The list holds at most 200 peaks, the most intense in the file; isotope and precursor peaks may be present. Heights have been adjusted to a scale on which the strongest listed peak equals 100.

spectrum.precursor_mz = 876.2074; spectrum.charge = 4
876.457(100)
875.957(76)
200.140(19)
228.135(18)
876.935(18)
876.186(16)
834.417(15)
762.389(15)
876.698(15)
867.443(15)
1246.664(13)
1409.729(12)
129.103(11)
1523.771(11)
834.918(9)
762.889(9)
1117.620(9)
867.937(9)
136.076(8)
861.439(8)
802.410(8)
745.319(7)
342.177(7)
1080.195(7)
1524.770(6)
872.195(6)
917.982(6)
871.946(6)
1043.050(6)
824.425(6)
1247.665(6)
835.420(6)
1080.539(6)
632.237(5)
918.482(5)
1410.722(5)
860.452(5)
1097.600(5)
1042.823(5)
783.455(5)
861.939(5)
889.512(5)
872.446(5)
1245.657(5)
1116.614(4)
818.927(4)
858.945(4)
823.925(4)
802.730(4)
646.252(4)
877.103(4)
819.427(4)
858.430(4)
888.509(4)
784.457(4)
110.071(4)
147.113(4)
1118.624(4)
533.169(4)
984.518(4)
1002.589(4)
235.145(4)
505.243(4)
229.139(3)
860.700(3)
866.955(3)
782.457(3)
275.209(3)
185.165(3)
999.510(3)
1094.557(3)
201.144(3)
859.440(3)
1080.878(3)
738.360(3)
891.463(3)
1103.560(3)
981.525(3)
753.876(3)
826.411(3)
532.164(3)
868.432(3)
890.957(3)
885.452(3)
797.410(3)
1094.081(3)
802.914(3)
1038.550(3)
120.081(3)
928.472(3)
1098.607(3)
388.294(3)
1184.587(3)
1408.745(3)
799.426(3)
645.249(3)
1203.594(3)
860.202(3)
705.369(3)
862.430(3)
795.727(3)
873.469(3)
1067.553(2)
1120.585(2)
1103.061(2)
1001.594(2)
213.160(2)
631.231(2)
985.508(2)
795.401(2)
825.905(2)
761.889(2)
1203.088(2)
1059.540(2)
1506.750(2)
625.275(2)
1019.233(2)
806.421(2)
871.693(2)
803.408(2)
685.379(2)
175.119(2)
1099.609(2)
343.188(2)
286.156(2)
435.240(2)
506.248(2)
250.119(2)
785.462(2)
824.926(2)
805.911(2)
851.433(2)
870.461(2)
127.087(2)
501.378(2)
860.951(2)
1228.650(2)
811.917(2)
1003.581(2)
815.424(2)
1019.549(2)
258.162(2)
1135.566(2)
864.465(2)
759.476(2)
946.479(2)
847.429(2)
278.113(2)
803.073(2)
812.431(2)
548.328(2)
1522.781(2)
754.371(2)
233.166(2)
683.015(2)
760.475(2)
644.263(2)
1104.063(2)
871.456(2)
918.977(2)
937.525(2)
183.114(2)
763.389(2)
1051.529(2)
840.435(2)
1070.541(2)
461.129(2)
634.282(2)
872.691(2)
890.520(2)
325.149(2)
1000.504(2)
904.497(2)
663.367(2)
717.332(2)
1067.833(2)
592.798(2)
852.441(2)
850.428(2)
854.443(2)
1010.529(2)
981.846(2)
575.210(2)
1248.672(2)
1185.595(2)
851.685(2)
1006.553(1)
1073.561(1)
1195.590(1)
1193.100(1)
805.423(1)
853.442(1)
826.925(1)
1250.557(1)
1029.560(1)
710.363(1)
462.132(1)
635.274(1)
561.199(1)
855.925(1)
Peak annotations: y1 +R = 175.119, y3 +LM(ox) = 435.240, y4 +I = 548.328, y5 +H = 685.379, y6 +N = 799.426, y7 +E = 928.472, y8 +A = 999.510, y9 +A = 1070.541, y10 +N = 1184.587, y10^2 = 592.798, y15^2 = 834.417, y16^2 +I = 890.957, y21^2 = 1203.088, y29^4 = 851.433, b2 +VW = 286.156, b5 +DNE = 644.263, b7 +KI = 885.452, b8 +V = 984.518, b9 +I = 1097.600, b13^2 = 797.410, b14^2 +Q = 861.439, b15^2 +I = 917.982, b18^2 +PAD = 1059.540, b19^2 +S = 1103.061, y9-64 = 1006.553, y10-64 = 1120.585, y15-17^2 = 825.905, y17-17^2 = 946.479, b7-18 = 867.443, b19-17^2 = 1094.557, a2 = 258.162, p-64^4 = 860.202, p-18^4 = 871.693, p-17^4 = 871.946, int(PFDHQ) = 625.275, int(PFDHQI) = 738.360, H immonium = 110.071, F immonium = 120.081, y15-17^2 M+1 = 826.411, y15^2 M+1 = 834.918, y15^2 M+2 = 835.420, y29^4 M+1 = 851.685, p-64^4 M+1 = 860.452, p-64^4 M+2 = 860.700, p-64^4 M+3 = 860.951, b14^2 M+1 = 861.939, p-17^4 M+1 = 872.195, p-17^4 M+2 = 872.446, p-17^4 M+3 = 872.691, y16^2 M+1 = 891.463, b15^2 M+1 = 918.482, b15^2 M+2 = 918.977, b9 M+1 = 1098.607, b9 M+2 = 1099.609, b19^2 M+1 = 1103.560, b19^2 M+2 = 1104.063, y10 M+1 = 1185.595, y21^2 M+1 = 1203.594
Proposed sequence: VWDNEKIVIPFDHQIPADSINAAENHILM(ox)R (prob. 0.90)
Modified residues: oxidation on M29
Matched intensity: 22%
Bonds covered: 20 of 29
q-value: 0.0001
Precursor neutral mass: 3500.800 Da
Apparently also in the isolation window: NLNYEDIEEEILKK, 2+, precursor 875.45. Ions: y1 = 147.113, b2 = 228.135, y2 = 275.209, b3 = 342.177, y3 = 388.294, y4 = 501.378, b4 = 505.243, b5 = 634.282, y7 = 888.509, y8 = 1001.594, y9 = 1116.614, y10 = 1245.657

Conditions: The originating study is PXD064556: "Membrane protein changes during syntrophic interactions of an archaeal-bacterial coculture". Organisms in this study: Nitratidesulfovibrio vulgaris str. Hildenborough and Methanococcus maripaludis S2. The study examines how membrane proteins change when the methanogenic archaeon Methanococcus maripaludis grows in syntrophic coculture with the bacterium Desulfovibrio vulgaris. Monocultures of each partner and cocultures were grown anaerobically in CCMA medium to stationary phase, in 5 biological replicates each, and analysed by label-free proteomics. Sample details: treatment: monoculture; material: whole cells; medium: CCMA medium, anaerobic, 37 °C; time: stationary phase. Digestion of the proteins employed trypsin. These are HCD spectra acquired on Orbitrap Exploris 480.